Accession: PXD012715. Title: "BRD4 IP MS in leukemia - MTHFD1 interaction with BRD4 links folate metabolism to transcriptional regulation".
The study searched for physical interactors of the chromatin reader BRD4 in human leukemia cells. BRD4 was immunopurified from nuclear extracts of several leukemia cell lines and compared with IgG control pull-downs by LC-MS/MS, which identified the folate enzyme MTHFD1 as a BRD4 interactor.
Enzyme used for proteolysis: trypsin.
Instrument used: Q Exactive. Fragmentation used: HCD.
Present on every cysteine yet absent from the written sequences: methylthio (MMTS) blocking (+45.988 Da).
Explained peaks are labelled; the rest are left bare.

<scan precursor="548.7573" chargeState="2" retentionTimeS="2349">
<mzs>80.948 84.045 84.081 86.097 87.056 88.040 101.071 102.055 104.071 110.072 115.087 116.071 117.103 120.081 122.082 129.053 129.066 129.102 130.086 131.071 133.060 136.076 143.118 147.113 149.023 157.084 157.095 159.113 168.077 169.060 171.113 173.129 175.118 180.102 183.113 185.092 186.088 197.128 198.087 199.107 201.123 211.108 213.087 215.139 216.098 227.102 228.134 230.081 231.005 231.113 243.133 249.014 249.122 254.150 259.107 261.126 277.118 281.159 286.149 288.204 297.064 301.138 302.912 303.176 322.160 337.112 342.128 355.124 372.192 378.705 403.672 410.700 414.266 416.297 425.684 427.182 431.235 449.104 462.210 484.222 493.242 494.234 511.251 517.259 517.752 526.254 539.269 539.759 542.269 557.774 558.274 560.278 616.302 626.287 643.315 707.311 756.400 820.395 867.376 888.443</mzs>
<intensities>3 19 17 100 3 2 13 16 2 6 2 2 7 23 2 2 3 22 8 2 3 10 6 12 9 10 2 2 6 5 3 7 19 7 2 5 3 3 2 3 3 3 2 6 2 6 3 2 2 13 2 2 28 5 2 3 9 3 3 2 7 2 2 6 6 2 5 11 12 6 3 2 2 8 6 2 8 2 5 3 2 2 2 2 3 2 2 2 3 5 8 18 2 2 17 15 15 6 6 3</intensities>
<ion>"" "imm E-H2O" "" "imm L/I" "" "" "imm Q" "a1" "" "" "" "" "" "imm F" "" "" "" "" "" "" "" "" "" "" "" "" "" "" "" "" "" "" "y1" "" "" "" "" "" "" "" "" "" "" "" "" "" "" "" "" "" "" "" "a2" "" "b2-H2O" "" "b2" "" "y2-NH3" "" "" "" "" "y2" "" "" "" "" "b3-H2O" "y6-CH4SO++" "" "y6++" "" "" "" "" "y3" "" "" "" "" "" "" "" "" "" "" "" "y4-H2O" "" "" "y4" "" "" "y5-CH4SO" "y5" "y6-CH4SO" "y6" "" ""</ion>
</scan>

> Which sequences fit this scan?
EFLM[+15.9949]EQQR (0.99)